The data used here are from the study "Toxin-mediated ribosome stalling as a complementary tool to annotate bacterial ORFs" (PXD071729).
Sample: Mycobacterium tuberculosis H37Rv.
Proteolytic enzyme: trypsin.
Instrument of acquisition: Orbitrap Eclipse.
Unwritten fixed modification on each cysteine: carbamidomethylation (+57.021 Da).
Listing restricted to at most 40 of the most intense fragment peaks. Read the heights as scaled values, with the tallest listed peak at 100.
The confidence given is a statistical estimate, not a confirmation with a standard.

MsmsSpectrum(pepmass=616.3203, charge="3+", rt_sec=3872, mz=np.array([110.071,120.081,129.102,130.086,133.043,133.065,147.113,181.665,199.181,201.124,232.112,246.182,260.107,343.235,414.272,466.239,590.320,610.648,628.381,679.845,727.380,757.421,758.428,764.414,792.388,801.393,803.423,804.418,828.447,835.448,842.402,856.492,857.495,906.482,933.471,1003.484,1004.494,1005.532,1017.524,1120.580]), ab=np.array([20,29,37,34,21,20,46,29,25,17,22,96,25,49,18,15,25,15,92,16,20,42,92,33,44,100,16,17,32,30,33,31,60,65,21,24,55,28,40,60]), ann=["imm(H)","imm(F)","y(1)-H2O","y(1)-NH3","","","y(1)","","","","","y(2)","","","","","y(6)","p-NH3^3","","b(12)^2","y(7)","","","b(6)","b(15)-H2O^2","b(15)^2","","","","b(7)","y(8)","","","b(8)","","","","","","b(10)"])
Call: RPTYVFAAVDHTGADVK (0.99)
Monoisotopic mass: 1845.9373 Da
Precursor mass error: +0.9 ppm
Cleavages seen: 9 of 16
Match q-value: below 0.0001
Protein match: Uncharacterized protein Rv2629 (Rv2629, P9WL63)
Position in protein: 116-132
Organism: Mycobacterium tuberculosis